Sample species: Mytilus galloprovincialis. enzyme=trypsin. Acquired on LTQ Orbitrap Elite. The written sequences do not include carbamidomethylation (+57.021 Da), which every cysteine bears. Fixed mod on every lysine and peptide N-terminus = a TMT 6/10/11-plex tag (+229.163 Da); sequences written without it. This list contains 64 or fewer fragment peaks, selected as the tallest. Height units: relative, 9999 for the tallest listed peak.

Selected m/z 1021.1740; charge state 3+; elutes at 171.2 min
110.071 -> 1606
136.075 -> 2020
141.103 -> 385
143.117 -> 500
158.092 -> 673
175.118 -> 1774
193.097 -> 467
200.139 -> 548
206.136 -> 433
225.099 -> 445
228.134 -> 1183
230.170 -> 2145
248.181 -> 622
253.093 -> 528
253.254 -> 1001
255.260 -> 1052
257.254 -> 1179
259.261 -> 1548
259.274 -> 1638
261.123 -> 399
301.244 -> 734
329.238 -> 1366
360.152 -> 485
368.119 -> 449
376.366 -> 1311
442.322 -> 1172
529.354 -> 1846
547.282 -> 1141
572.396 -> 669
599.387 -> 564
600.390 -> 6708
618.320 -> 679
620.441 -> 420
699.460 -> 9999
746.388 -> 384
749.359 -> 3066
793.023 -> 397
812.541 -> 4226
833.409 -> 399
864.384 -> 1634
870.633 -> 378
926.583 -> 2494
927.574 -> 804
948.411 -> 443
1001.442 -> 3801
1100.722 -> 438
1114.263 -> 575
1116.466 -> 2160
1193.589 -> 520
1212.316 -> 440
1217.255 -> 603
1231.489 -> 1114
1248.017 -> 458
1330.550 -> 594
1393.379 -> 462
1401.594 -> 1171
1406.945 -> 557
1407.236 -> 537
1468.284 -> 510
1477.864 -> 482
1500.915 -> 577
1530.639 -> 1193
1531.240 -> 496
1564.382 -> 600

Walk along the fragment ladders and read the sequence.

The precursor, m/z 1021.1740 with charge state 3+, has neutral mass 3060.500 Da.

y-ion ladder, read starting at the C-terminus, from H2O plus a proton (19.018):
y1 175.118: +156.100 = R
y? 547.282: +372.164 = a gap consistent with W + W
y? 618.320: +71.038 = A
y? 749.359: +131.039 = M
y? 864.384: +115.025 = D
y? 1001.442: +137.058 = H
y? 1116.466: +115.024 = D
y? 1231.489: +115.023 = D
y? 1330.550: +99.061 = V
y? 1401.594: +71.044 = A
y? 1530.639: +129.045 = E
Mass difference, last y ion to MH+: 1530.87 = a gap of unknown composition

With a proton (1.007) as the starting point, the b ladder from the N-terminus reads:
b1 329.238: +328.231 = V with the terminal +229.16
b2 442.322: +113.084 = L/I
b3 529.354: +87.032 = S
b4 600.390: +71.036 = A
b5 699.460: +99.070 = V
b6 812.541: +113.081 = L/I
b7 926.583: +114.042 = N

Across the two ladders, b 926.583 to the complement of y 1530.639: 605.29 = a gap of unknown composition

Reading, N- to C-terminus: VLSAVLN<605.29>EAVDDHDMA<372.164>R (unresolved stretches are given as masses). L = Leu or Ile.

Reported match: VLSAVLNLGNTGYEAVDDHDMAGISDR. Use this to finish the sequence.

LGNTGY accounts for the 605.29 gap (calc. 605.281).
GISD accounts for the 372.164 gap (calc. 372.164).
Calculated mass 3060.503 Da; observed 3060.500 Da.

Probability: 99%
Assignments: {"imm H": 110.071, "imm Y": 136.075, "y1-17": 158.092, "y1": 175.118, "LN-28 internal": 200.139, "DH-28 internal": 225.099, "LN internal": 228.134, "intact tag": 230.170, "DH internal": 253.093, "a1": 301.244, "b1": 329.238, "y3-17": 360.152, "DDH internal": 368.119, "b2": 442.322, "b3": 529.354, "y5": 547.282, "a4": 572.396, "b4": 600.390, "y6": 618.320, "b5": 699.460, "y7": 749.359, "b6": 812.541, "y8": 864.384, "b7": 926.583, "y9": 1001.442, "y10": 1116.466, "y11": 1231.489, "y12": 1330.550, "y13": 1401.594, "y14": 1530.639}